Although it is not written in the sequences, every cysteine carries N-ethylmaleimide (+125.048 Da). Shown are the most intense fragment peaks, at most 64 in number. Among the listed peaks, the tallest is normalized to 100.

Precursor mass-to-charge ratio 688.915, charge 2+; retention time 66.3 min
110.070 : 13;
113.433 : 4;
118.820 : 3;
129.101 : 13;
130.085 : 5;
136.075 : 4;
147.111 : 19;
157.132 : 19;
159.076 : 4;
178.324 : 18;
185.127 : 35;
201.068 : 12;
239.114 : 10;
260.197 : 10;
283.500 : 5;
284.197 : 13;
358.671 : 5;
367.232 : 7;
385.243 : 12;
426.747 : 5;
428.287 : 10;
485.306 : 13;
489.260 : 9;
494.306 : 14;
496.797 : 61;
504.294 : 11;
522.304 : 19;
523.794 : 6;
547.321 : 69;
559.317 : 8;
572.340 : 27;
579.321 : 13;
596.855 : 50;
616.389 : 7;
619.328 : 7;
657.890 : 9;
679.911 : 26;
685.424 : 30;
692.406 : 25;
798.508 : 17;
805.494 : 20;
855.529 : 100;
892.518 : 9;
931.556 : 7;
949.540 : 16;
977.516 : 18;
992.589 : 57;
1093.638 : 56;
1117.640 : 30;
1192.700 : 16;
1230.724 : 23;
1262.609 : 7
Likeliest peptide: ALVTHGILSGPALK [0.99]
Mods: none
Share of listed intensity explained: 88%
Fragment annotation: {"855.529": "y9+", "547.321": "y11++", "496.797": "y10++", "992.589": "y10+", "1093.638": "y11+", "596.855": "y12++", "185.127": "b2+", "685.424": "y7+", "1117.640": "b12+", "572.340": "y6+", "679.911": "prec-H2O++", "692.406": "b7+", "1230.724": "b13+", "805.494": "b8+", "147.111": "y1+", "522.304": "b5+", "157.132": "a2+", "798.508": "y8+", "1192.700": "y12+", "949.540": "b10+", "494.306": "a5+", "110.070": "immonium H", "485.306": "y5+", "129.101": "y1-H2O+", "579.321": "b6+", "284.197": "b3+", "385.243": "b4+", "504.294": "b5-H2O+", "428.287": "y4+", "260.197": "y2+", "239.114": "internal TH", "892.518": "b9+", "559.317": "b12++", "367.232": "b4-H2O+", "523.794": "b11++", "130.085": "y1-NH3+"}

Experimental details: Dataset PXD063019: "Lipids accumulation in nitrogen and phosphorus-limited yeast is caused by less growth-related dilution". Species in the dataset: Yarrowia lipolytica and Rhodotorula toruloides. The sample: strain: IFO0880; material: cells; method: label-free data-dependent acquisition, Orbitrap Fusion Lumos. The protease here was trypsin. Precursor fragmentation: HCD.